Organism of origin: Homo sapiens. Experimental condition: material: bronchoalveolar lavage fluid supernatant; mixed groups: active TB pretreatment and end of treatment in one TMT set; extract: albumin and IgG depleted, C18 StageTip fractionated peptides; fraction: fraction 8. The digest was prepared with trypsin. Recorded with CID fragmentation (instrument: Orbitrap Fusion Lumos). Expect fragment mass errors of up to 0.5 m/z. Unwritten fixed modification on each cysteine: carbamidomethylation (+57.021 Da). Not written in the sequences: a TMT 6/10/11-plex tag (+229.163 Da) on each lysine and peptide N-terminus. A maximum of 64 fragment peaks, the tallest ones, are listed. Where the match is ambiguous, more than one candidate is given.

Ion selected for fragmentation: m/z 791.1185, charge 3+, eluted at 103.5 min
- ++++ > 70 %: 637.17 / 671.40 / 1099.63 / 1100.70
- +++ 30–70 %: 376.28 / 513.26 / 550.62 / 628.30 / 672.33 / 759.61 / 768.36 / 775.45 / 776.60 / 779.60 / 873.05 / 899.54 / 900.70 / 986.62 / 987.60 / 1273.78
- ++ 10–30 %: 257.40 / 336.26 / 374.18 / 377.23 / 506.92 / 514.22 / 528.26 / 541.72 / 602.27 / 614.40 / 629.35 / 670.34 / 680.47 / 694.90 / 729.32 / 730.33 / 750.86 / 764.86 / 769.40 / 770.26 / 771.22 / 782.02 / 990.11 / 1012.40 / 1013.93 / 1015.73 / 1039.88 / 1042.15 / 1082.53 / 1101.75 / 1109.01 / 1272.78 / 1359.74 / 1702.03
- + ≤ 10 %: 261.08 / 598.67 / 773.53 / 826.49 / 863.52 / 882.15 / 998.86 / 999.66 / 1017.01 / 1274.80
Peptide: LGLDFPNLPYLIDGTHK, probability 0.99
Molecular formula: C106[13C]8H177N23[15N]2O29
Explained intensity: 55%
Bond coverage: 9 of 16
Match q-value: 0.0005
Order taken from the database: L1-D4, N7-L8, P9-Y10, I12-D13, T15-H16
Annotated peaks: b8 (1099.63), y9(2+) (637.17), b8 isotope (1100.70), y4 (671.40), b5 (775.45), b8(2+) (550.62), b4 (628.30), y15(2+) or b7 (986.62), y2 or b3 (513.26), y6 (899.54), y1 (376.28), y4 isotope (672.33), y9 (1272.78), y4(2+) (336.26), b4 isotope (629.35), y7(2+) (506.92), y3 (614.40), y11(2+) (750.86), y2(2+) or b3(2+) (257.40), b10 (1359.74), b10(2+) (680.47), y1 isotope (377.23), y13-H2O(2+) (863.52), b16(2+) (998.86)